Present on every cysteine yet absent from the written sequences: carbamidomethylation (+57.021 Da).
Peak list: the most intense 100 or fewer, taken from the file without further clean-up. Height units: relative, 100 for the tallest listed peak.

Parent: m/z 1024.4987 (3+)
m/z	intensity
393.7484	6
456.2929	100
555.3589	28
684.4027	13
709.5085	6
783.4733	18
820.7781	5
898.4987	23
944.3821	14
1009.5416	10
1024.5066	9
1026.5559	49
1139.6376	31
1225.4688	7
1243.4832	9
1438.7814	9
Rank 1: FGFAQYDDPDSFATAADILQDVEVPLAR
Match probability: 90%
Modified residues: none; Elemental formula: C139H203N33O46; Theoretical neutral mass: 3070.4560 Da; Measured neutral mass: 3070.474 Da
Identified fragments: 456.2929 y4; 1026.5559 y9; 1139.6376 y10; 555.3589 y5; 898.4987 y8; 783.4733 y7; 944.3821 b8; 684.4027 y6; 1009.5416 y9-NH3; 1438.7814 y13; 1243.4832 b11; 1225.4688 b11-H2O

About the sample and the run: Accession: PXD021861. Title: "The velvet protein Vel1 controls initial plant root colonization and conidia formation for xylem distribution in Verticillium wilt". The biological material was derived from Verticillium dahliae JR2. Sample details: strain: JR2; material: mycelium; medium: potato dextrose medium; time: 72 h growth; extract: GFP-Trap affinity pull-down. The protease used was trypsin. The instrument was Q Exactive HF. Fragment m/z values are singly charged equivalents where a charge could be assigned, and as recorded otherwise.